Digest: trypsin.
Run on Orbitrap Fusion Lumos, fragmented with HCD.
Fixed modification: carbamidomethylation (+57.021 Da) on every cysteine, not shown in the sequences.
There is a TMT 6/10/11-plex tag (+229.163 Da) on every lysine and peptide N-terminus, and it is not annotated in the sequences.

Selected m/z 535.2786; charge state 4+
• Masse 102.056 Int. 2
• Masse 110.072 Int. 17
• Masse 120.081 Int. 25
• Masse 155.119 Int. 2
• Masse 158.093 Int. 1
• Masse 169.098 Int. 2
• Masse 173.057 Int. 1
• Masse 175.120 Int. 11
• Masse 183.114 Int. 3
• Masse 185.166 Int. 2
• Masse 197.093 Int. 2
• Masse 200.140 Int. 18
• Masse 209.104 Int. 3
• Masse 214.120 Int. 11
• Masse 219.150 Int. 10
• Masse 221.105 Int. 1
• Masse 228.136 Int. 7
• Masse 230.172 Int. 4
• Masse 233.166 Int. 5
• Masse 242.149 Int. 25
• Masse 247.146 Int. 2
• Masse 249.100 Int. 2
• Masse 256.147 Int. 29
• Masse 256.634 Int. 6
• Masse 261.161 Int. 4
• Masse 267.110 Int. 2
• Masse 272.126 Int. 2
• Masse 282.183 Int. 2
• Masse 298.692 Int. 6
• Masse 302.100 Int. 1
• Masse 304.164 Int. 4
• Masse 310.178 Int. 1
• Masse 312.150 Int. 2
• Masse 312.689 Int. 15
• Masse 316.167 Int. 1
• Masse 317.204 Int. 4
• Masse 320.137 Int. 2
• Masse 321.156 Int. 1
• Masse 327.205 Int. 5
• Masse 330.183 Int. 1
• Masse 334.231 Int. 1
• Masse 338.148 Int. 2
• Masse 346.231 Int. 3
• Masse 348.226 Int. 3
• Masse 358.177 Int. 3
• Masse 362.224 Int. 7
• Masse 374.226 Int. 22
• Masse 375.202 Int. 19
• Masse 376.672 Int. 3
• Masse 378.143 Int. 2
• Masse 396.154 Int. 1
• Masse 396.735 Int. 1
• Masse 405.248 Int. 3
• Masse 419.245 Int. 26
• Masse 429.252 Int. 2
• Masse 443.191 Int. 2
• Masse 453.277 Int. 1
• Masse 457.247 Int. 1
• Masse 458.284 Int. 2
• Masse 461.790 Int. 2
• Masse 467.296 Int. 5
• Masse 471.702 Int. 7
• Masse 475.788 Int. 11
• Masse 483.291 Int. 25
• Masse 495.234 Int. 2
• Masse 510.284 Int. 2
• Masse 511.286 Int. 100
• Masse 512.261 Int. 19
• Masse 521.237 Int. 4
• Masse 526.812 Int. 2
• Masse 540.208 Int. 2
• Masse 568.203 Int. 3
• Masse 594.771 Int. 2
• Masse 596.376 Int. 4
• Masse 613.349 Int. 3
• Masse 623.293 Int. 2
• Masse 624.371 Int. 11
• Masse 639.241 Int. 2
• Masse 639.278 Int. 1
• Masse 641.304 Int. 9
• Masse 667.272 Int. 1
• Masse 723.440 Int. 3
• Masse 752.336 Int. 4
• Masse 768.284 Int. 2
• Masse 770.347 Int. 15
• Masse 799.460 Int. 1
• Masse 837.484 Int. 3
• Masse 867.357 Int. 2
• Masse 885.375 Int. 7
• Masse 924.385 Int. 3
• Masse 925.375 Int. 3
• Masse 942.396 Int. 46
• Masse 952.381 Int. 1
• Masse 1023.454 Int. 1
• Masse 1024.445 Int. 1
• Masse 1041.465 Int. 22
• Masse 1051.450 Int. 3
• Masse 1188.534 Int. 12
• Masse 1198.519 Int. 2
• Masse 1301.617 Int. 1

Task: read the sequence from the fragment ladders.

The precursor m/z of 535.2786 at charge 4+ translates to a neutral mass of 2137.085 Da.

y series, C-terminal end first, starting from the mass of water plus a proton (19.018):
y1 175.120: +156.102 = R
y2 304.164: +129.044 = E
y3 375.202: +71.038 = A
y4 512.261: +137.059 = H
y5 641.304: +129.043 = E
y6 770.347: +129.043 = E
y7 885.375: +115.028 = D
y8 942.396: +57.021 = G
y9 1041.465: +99.069 = V
y10 1188.534: +147.069 = F
y11 1301.617: +113.083 = L/I
Gap between the last y ion and the whole peptide (MH+): 836.48 = a gap, left open

b ladder from the N-terminus, baseline proton = 1.007:
b1 317.204: +316.197 = S with the terminal +229.16
b2 374.226: +57.022 = G
b3 511.286: +137.060 = H
b4 624.371: +113.085 = L/I
b5 723.440: +99.069 = V
b6 837.484: +114.044 = N

The match is the peptide SGHIVNLFVGDEEHAER. Its calculated mass is 2137.076 Da. The mass differences alone cannot distinguish L from I.

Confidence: 99%
Assignments: 511.29 = b3, 942.40 = y8, 256.15 = b3²⁺, 419.25 = b6²⁺, 483.29 = a3, 120.08 = immonium F, 1041.47 = y9, 374.23 = b2, 375.20 = y3, 512.26 = y4, 200.14 = int NL-CO, 110.07 = immonium H, 770.35 = y6, 312.69 = b4²⁺, 1188.53 = y10, 175.12 = y1, 624.37 = b4, 475.79 = b7²⁺, 214.12 = int VN, 219.15 = int FV-CO, 641.30 = y5, 228.14 = int NL, 885.38 = y7, 362.22 = b5²⁺, 471.70 = y8²⁺, 256.63 = y4²⁺, 327.21 = int IVN, 233.17 = int LF-CO, 304.16 = y2, 521.24 = y9²⁺, 317.20 = b1, 596.38 = a4, 752.34 = y6-H2O, 230.17 = cleaved tag, 261.16 = int LF, 837.48 = b6, 723.44 = b5, 209.10 = int HA, 376.67 = y6-H2O²⁺, 925.38 = y8-NH3, 346.23 = a2, 924.39 = y8-H2O, 358.18 = y3-NH3, 495.23 = y4-NH3, 102.06 = immonium E, 312.15 = y5-H2O²⁺, 623.29 = y5-H2O, 247.15 = int FV, 443.19 = y7²⁺, 249.10 = int EH-H2O, 378.14 = int EEH-H2O, 320.14 = int EHA-H2O, 594.77 = y10²⁺, 867.36 = y7-H2O, 267.11 = int EH, 338.15 = int EHA, 272.13 = int VGD, 1024.45 = y9-NH3, 1023.45 = y9-H2O, 1301.62 = y11, 173.06 = int GD, 158.09 = y1-NH3, 396.15 = int EEH, 302.10 = int GDE, 321.16 = y5²⁺